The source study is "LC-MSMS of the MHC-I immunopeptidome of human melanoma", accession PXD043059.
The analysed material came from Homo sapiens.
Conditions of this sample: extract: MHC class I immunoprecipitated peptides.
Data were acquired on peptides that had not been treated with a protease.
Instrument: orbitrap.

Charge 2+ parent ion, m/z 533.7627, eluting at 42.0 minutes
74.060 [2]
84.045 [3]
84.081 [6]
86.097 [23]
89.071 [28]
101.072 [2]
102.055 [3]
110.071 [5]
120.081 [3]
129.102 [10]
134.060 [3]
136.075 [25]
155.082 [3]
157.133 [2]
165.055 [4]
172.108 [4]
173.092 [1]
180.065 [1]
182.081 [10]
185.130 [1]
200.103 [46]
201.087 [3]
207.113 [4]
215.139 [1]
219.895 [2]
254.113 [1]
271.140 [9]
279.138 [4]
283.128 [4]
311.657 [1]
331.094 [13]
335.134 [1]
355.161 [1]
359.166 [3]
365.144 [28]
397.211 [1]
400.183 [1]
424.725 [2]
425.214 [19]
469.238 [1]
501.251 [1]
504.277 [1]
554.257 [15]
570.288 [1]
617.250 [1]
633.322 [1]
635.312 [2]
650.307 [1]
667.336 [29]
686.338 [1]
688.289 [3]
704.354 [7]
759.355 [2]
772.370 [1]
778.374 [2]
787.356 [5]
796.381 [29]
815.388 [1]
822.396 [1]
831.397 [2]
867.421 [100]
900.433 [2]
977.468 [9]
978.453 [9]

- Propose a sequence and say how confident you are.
  AQAELESRY (99%)

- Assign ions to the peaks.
  E-H2O immonium (84.05), L/I immonium (86.10), Q immonium (101.07), E immonium (102.06), Y immonium (136.08), a(2) (172.11), internal-AE-CO (173.09), y(1) (182.08), b(2) (200.10), internal-AE (201.09), b(3)-NH3 (254.11), b(3) (271.14), b(4) (400.18), y(3) (425.21), y(4) (554.26), y(5)-NH3 (650.31), y(5) (667.34), y(6)-H2O (778.37), y(6) (796.38), y(7) (867.42), y(8)-H2O (977.47), y(8)-NH3 (978.45)

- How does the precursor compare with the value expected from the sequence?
  Error +1.6 ppm vs. calculated m/z 533.7618.

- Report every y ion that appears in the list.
  y1, y3, y4, y5, y6 and y7.

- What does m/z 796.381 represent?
  That peak, m/z 796.381, is y(6): the last 6 residues (ELESRY), charge 1+.

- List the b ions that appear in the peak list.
  b2, b3 and b4.